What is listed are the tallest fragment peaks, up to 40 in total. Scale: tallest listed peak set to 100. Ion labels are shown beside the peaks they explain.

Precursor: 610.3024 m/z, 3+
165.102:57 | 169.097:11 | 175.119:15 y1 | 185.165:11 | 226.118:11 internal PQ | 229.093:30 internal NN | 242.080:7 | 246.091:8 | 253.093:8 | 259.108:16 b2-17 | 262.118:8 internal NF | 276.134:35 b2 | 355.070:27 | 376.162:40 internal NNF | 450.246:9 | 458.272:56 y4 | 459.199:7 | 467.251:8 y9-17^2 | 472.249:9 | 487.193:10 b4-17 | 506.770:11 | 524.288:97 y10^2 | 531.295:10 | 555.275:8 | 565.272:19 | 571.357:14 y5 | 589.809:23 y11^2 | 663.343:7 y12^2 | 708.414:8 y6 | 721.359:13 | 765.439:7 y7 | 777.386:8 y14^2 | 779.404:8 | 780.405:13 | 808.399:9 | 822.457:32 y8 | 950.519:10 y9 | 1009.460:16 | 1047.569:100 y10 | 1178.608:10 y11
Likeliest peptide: FQNNFMPQGGHLPVSR, probability 0.99
Calculated mass: 1827.8839 Da; Precursor mass error: +0.8 ppm; Bond coverage: 11 of 15; Species: Paracoccus denitrificans

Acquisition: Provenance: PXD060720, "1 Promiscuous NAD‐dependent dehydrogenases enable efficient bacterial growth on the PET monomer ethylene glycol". The sample analysed here came from Paracoccus denitrificans SD1. Sample details: material: cells. The peptides result from digestion with trypsin. Note that the data were acquired on Orbitrap Exploris 480 with HCD fragmentation.